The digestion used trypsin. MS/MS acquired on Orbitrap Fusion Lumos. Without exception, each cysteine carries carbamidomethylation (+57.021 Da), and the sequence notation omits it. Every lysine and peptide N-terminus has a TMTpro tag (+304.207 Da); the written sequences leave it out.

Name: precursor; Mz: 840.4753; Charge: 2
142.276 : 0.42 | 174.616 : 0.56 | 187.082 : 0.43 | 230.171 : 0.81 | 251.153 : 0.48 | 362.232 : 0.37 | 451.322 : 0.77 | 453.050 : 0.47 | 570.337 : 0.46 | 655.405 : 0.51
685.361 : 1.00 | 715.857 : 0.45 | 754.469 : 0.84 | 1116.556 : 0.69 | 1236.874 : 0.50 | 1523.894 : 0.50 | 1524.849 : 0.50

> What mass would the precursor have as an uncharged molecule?
Neutral mass: 1678.936 Da; formula: (m/z − 1.00728) × 2.

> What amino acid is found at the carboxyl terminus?
Lysine, symbol K.

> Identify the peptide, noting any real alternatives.
  GHADMASAALK	99%

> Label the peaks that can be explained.
b1	362.232
y1	451.322
b3	570.337
b4	685.361
b9	1116.556

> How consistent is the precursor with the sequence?
Expected m/z 840.4734; deviation +2.3 ppm.

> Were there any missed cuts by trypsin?
Missed sites: 0.

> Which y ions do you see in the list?
y1.